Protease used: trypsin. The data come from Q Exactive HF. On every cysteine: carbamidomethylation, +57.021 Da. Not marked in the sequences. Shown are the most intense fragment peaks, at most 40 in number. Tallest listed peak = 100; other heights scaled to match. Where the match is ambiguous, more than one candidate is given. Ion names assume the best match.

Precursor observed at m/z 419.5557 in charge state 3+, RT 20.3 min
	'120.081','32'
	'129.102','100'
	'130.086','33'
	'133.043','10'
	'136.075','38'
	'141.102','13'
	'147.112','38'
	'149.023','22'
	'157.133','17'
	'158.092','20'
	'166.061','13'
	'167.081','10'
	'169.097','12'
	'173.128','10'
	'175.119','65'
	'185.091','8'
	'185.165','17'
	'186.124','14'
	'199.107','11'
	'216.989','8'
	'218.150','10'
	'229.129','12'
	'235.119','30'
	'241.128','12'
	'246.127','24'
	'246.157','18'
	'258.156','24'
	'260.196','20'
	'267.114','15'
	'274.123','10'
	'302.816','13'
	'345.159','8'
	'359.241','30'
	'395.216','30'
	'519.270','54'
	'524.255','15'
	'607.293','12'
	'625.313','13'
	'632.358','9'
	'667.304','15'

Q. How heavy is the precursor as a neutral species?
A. The neutral mass is 1255.645 Da, from (m/z − 1.00728) × 3.

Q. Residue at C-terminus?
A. Arginine [R].

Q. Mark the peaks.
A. 175.119 y1, 246.157 y2, 359.241 y3, 519.270 y4, 632.358 y5, 258.156 b2, 395.216 b3, 524.255 b4, 625.313 b5, 158.092 y1-NH3, 229.129 y2-NH3, 241.128 b2-NH3, 607.293 b5-H2O, 345.159 int(CLA), 133.043 imm C(cam)

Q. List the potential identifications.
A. TRHETLCLAR
Confidence: 99%